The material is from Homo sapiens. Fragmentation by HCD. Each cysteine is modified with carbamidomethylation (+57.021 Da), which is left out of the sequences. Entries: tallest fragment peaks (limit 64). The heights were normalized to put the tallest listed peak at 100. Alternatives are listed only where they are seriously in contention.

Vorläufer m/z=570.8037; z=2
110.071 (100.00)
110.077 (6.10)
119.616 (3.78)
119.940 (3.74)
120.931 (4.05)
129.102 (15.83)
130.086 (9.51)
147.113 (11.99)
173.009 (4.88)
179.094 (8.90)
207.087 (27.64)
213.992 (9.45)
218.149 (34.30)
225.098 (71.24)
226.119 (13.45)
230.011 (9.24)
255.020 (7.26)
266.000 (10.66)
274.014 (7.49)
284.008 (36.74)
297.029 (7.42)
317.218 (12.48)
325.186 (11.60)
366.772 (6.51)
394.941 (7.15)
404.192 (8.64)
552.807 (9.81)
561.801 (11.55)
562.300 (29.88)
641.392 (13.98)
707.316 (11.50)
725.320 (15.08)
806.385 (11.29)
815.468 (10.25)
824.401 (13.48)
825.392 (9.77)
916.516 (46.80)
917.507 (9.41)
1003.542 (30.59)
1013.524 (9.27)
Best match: HSTSSPQVVAK - 99%
Intensity explained: 75%; Protein: V-set and transmembrane domain-containing protein 2A (VSTM2A, Q8TAG5); Observed mass: 1139.593 Da; Residues the ladder does not order: P6-Q7
Peaks accounted for: 110.071: H immonium | 129.102: y1-H2O | 130.086: y1-NH3 | 147.113: y1 | 207.087: b2-H2O | 218.149: y2 | 225.098: b2 | 226.119: internal PQ | 317.218: y3 | 325.186: internal PQV | 404.192: b8-NH3++ | 561.801: prec-H2O++ | 562.300: prec-NH3++ | 641.392: y6 | 707.316: b7-H2O | 725.320: b7 | 806.385: b8-H2O | 815.468: y8 | 824.401: b8 | 916.516: y9 | 1003.542: y10